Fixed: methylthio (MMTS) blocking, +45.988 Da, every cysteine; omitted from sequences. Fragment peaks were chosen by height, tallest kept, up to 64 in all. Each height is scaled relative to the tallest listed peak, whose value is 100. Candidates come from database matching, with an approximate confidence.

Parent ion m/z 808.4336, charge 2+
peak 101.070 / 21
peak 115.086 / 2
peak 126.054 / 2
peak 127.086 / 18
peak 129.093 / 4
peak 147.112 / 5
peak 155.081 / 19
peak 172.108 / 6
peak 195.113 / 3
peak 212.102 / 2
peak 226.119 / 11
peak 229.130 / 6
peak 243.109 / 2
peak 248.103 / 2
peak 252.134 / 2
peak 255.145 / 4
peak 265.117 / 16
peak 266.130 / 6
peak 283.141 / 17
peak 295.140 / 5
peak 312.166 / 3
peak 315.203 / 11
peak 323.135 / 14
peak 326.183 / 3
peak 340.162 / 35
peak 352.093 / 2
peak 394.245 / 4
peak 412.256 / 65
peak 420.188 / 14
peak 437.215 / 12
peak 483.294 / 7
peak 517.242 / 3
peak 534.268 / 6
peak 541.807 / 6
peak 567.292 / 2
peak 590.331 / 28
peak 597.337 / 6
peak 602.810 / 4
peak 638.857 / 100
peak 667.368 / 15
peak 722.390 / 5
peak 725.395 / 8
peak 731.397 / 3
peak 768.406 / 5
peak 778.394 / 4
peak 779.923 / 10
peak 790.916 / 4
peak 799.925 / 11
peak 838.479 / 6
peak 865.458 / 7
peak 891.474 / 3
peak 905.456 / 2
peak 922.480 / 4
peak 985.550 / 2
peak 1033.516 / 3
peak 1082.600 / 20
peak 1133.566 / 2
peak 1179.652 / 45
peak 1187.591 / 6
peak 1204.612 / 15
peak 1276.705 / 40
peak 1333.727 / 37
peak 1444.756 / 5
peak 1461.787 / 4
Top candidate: GPQGPPPFLQNAPPAK
Conf.: high
Chemical formula: C75H114N20O20
Calculated mass: 1614.8518 Da
Cleavages seen: 14 of 15
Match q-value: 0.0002
Cleavage: one end was not made by the enzyme
Peak labels: 147.11 is y1, 315.20 is y3, 412.26 is y4, 483.29 is y5, 597.34 is y6, 725.40 is y7, 838.48 is y8, 985.55 is y9, 1082.60 is y10, 541.81 is y10^2, 1179.65 is y11, 590.33 is y11^2, 1276.71 is y12, 638.86 is y12^2, 1333.73 is y13, 667.37 is y13^2, 1461.79 is y14, 731.40 is y14^2, 779.92 is y15^2, 155.08 is b2, 283.14 is b3, 340.16 is b4, 437.22 is b5, 534.27 is b6, 778.39 is b8, 891.47 is b9, 1133.57 is b11, 1204.61 is b12, 394.25 is y4-18, 1444.76 is y14-17, 323.14 is b4-17, 420.19 is b5-17, 517.24 is b6-17, 1187.59 is b12-17, 127.09 is a2, 255.15 is a3, 312.17 is a4, 799.93 is precursor-17^2, 195.11 is internal-PP, 226.12 is internal-PQ, 243.11 is internal-QN, 252.13 is internal-GPP, 101.07 is imm. Q

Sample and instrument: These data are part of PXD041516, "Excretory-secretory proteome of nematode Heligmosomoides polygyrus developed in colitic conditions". The biological source of the sample is Heligmosomoides polygyrus bakeri. Conditions of this sample: material: excretory-secretory products; time: L4 stage (6 days post infection). Peptides were generated by digestion with trypsin. These spectra were measured on LTQ Orbitrap Elite.